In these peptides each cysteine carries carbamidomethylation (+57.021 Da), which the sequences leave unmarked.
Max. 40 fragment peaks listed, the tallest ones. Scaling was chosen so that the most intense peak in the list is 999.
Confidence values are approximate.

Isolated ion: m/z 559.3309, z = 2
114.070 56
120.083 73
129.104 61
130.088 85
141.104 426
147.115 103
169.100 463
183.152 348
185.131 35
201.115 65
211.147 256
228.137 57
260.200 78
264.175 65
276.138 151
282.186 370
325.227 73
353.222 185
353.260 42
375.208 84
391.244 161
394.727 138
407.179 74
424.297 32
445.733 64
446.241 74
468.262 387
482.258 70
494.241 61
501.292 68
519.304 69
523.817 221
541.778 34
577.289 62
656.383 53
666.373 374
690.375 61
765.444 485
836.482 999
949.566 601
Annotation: {"y(1) +K": 147.115, "y(2) +L": 260.200, "y(3) +M": 391.244, "y(4) +Q": 519.304, "y(5) +F": 666.373, "y(6) +V": 765.444, "y(7) +A": 836.482, "y(8) +L": 949.566, "y(9)^2 +P": 523.817, "b(2) +AP": 169.100, "b(3) +L": 282.186, "b(4) +A": 353.222, "y(1)-18": 129.104, "y(1)-17": 130.088, "y(4)-18": 501.292, "b(3)-18": 264.175, "a(2)": 141.104, "a(4)": 325.227, "int(PL-28)": 183.152, "int(LA)": 185.131, "int(PL)": 211.147, "int(FQ)": 276.138, "int(VFQ)": 375.208, "int(FQM)": 407.179, "int(PLAVFQ)": 656.383, "Imm-F": 120.083}
Possible sequences:
* APLAVFQMLK 0.99
Calculated monoisotopic mass: 1116.6365 Da
Error: +9.6 ppm
Neutral mass: 1116.647 Da

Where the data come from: Source organism: Homo sapiens. Fragmentation = HCD.